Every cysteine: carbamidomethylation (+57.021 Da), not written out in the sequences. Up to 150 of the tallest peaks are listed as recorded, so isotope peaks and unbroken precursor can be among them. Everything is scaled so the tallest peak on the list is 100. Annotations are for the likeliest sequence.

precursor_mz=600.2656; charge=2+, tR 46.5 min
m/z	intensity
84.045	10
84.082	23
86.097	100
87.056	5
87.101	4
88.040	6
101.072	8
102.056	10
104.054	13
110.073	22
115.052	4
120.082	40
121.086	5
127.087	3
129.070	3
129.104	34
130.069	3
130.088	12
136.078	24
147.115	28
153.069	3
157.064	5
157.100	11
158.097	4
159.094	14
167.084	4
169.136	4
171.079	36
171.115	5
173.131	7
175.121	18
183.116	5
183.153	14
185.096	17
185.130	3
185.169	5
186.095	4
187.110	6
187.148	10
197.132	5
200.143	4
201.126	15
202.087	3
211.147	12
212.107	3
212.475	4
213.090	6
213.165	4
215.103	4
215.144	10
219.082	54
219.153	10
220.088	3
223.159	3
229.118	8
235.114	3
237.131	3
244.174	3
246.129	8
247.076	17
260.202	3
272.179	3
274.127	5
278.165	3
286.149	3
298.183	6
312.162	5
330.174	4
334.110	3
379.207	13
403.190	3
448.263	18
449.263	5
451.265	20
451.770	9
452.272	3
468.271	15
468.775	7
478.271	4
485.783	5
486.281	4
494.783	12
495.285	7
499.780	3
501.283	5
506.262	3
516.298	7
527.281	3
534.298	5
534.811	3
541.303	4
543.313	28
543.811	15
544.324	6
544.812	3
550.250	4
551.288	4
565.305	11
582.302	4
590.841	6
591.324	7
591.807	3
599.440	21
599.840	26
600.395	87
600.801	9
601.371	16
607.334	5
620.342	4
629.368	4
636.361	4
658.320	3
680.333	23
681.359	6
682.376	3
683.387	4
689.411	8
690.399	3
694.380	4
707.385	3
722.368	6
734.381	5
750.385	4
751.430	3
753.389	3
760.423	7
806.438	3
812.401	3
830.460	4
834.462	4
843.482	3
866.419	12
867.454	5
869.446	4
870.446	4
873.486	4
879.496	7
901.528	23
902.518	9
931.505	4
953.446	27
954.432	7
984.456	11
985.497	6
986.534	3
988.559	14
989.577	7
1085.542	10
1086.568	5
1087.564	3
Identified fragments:
- 147.115: y1
- 379.207: y3
- 478.271: y4
- 565.305: y5
- 680.333: y6
- 866.419: y7
- 953.446: y8
- 247.076: b2
- 334.110: b3
- 129.104: y1-H2O
- 130.088: y1-NH3
- 88.040: a1
- 219.082: a2
- 84.082: imm K-NH3
- 104.054: imm M
- 159.094: imm W
- 220.088: a2 isotope
Matches:
1. DMSWDSVTMK - very strong, 99%
Modifications: none; Chemical formula: C50H78N12O18S2; Error: +14.0 ppm; Backbone bonds with an ion: 7 of 9; Protein's organism: Homo sapiens; Neutral mass: 1198.517 Da

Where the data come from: Organism: Homo sapiens. The sample: strain: HK-2; material: cells. The enzyme used for digestion was trypsin. Precursors were fragmented using HCD; instrument: Q Exactive.